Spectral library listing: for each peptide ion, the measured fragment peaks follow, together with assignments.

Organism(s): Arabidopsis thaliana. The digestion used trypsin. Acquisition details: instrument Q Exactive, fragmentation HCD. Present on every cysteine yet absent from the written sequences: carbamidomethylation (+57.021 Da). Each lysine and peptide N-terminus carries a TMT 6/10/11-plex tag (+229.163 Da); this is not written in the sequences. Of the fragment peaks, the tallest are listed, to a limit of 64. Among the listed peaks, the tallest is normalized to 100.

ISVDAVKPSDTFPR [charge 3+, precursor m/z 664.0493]
110.07 [5]
112.09 [8] imm(R-NH3)
115.09 [5]
120.08 [20] imm(F)
140.08 [8]
158.09 [11] y1-NH3
175.12 [18] y1
188.16 [5]
226.72 [17]
230.17 [100] tag ion
248.18 [7]
255.14 [37] y2-NH3
272.17 [14] y2
315.26 [21] a1
343.25 [26] b1
376.27 [5]
430.28 [14] b2
520.29 [77] y4
528.37 [5] internal AVK
529.36 [8] b3
572.38 [10]
586.37 [26] b7++
586.88 [44]
589.33 [8]
644.38 [44] b4
658.38 [9] prec-NH3+++
665.92 [16]
673.88 [17] y10++
674.38 [47]
715.42 [15] b5
735.93 [19] b10++
736.43 [65]
764.94 [6]
786.46 [7] b11++
786.95 [14]
814.49 [11] b6
819.39 [30] y7
824.94 [24]
827.48 [5]
828.49 [5]
829.49 [6]
831.51 [6]
832.51 [6]
846.49 [13]
860.48 [9]
881.49 [10]
908.50 [7] b13++
909.00 [9] b13++ isotope
909.51 [7] b13++ 2nd isotope
917.01 [21]
917.51 [44]
1014.61 [5]
1015.61 [8]
1017.63 [6]
1129.60 [5]
1177.67 [6]
1189.64 [6]
1190.62 [7]
1191.65 [9]
1314.73 [5]
1492.77 [6]
1676.88 [7]
1678.91 [6]
1682.91 [7]
Probability correct: 99%